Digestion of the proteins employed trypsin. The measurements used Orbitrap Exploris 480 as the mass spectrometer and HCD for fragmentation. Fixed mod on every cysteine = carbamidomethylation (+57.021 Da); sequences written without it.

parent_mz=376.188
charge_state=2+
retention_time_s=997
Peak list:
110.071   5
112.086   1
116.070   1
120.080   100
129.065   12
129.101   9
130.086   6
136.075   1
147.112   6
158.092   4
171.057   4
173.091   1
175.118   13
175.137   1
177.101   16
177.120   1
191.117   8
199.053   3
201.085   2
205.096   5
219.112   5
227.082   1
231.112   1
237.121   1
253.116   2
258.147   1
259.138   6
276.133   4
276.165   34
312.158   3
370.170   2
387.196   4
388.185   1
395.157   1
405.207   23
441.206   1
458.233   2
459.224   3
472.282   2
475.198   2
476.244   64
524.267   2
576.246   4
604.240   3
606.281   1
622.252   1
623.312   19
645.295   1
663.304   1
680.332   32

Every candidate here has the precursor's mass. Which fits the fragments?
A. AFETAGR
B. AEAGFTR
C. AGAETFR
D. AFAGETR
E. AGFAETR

E - AGFAETR.

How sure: very high, 99%
Fragment ions:
mz,ion
175.118,y1
276.165,y2
405.207,y3
476.244,y4
623.312,y5
312.158,y5^2
680.332,y6
129.065,b2
276.133,b3
158.092,y1-NH3
259.138,y2-NH3
387.196,y3-H2O
388.185,y3-NH3
458.233,y4-H2O
606.281,y5-NH3
663.304,y6-NH3
173.091,internal AE-CO
177.101,internal GF-CO
191.117,internal FA-CO
201.085,internal AE
205.096,internal GF
219.112,internal FA
112.086,imm(R-NH3)
120.080,imm(F)